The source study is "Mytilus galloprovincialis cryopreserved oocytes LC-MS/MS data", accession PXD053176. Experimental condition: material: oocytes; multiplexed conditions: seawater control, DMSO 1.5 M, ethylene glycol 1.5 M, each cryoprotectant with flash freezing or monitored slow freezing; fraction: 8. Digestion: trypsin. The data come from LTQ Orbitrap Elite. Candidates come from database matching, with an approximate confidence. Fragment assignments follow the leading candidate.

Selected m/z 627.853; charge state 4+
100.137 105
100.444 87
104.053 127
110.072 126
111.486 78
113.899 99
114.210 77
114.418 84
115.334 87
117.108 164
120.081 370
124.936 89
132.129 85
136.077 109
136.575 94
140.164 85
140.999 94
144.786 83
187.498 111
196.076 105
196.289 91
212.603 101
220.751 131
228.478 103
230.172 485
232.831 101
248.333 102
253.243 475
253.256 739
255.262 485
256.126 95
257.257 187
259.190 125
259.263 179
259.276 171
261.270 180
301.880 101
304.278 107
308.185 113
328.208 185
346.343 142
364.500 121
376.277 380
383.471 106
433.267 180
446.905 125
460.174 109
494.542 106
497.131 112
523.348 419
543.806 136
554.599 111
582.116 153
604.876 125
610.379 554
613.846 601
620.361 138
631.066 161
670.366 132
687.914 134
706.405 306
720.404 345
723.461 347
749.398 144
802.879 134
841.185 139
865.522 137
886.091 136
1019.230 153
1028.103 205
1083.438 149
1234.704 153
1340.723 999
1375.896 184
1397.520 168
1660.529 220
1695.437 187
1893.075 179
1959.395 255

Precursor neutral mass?
Take the m/z, subtract 1.00728, multiply what remains by 4, and you get 2507.383 Da.

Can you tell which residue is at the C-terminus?
Lysine, K.

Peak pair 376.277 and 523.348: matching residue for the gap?
The residue mass of phenylalanine (F) is 147.068, which matches the gap of 147.071.

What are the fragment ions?
376.277 -> y1 +K[+229.1629] | 523.348 -> y2 +F | 610.379 -> y3 +S | 723.461 -> y4 +L | 865.522 -> b3 +[+229.1629]-YK[+229.1629]D | 433.267 -> b3++ | 613.846 -> b6++ +FVD | 1340.723 -> b7 +N | 720.404 -> b8++ +V | 620.361 -> internal K[+229.1629]DF | 104.053 -> Imm-M | 120.081 -> Imm-F | 136.077 -> Imm-Y | 230.172 -> intact tag

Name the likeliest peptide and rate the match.
[+229.1629]-YK[+229.1629]DFVDNVASGMLSFK[+229.1629] [99%]

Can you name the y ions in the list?
y1, y2, y3 and y4.

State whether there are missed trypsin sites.
1 in total, after K2.

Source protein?
VWFD domain-containing protein (MGAL_10B075027, A0A8B6DL53), residues 760 to 775.